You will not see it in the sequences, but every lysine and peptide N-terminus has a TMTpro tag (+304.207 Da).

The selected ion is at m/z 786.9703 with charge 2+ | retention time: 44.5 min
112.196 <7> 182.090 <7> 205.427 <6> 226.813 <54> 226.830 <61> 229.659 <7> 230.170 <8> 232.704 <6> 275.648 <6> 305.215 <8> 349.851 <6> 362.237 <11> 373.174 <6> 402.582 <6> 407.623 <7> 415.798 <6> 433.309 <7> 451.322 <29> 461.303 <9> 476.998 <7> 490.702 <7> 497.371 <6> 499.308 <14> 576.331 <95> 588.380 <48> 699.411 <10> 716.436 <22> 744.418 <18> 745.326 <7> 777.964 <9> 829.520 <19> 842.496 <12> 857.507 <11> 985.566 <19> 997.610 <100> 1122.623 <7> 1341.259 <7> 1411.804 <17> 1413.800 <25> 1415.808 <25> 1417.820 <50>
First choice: GVDPALQHK
Estimated confidence: secure
Not ruled out: n/a
Mods: only the fixed ones | Chemical formula: C58[13C]14H119N15[15N]4O19 | Theoretical neutral mass: 1571.9281 Da | Precursor error: -1.3 ppm | Matched intensity: 55% | Precursor neutral mass: 1571.926 Da
Peaks accounted for: cleaved tag (305.215), b1 (362.237), a2 (433.309), y1 (451.322), b2 (461.303), y6^2+ (499.308), b3 (576.331), y2 (588.380), y3-17 (699.411), y3 (716.436), b5 (744.418), precursor-18^2+ (777.964), y4 (829.520), b6 (857.507), b7 (985.566), y6 (997.610), b8 (1122.623)

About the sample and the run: Proteolysis: trypsin. Instrument of acquisition: Orbitrap Fusion Lumos.